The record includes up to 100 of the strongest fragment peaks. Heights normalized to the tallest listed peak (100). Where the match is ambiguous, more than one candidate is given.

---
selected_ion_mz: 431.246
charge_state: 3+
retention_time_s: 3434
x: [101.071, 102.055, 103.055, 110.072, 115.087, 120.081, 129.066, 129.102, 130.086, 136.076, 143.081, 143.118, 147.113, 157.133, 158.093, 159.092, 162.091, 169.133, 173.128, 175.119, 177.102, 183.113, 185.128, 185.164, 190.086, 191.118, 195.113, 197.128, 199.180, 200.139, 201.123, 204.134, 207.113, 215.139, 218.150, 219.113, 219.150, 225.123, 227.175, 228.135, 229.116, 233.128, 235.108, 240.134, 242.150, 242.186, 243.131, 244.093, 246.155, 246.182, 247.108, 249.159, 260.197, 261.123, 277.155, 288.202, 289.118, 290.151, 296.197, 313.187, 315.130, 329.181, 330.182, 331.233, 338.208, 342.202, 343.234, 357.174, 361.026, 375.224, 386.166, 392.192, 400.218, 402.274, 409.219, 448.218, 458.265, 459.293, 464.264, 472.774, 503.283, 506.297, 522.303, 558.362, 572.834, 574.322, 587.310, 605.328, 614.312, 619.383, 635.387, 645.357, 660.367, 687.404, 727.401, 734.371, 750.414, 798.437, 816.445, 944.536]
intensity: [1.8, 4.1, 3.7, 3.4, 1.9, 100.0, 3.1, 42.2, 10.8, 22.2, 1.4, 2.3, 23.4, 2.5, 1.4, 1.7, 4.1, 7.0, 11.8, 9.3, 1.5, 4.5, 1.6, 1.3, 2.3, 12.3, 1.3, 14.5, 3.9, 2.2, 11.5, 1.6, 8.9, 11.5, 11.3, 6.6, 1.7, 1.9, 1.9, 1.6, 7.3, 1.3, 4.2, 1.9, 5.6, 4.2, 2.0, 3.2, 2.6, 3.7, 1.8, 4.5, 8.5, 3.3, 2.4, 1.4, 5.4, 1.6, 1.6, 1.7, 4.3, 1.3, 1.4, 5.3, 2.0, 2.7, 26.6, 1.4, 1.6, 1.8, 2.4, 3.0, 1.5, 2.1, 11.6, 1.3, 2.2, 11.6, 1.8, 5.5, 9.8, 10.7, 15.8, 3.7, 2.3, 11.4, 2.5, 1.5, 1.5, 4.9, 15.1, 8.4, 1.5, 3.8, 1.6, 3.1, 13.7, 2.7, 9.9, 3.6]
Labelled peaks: immonium E 102.055; immonium F 120.081; y1-H2O 129.102; y1-NH3 130.086; y1 147.113; y2-H2O 200.139; y2-NH3 201.123; a2 207.113; y2 218.150; y2 isotope 219.150; internal VGA 228.135; b2 235.108; internal GAL 242.150; internal GALA 313.187; b3-H2O 330.182; y3 331.233; internal EVGA 357.174; y8-NH3++ 400.218; y4 402.274; y5 459.293; y9-NH3++ 464.264; y9++ 472.774; y6 558.362; y11++ 572.834; b5 605.328; y7 687.404; b6 734.371; y8-H2O 798.437; y8 816.445; y9 944.536
Leading candidate: FSLKEEVGALAK
Chance of being right: 99%
Calculated monoisotopic mass: 1290.7184 Da | Matched intensity: 45% | From protein: Phenylalanine-4-hydroxylase (PAH, P00439) | Protein's organism: Homo sapiens

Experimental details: Sample organism: Homo sapiens. Sample details: material: liver tissue; method: LC-MS/MS, Q Exactive HF. Fragmentation method: HCD.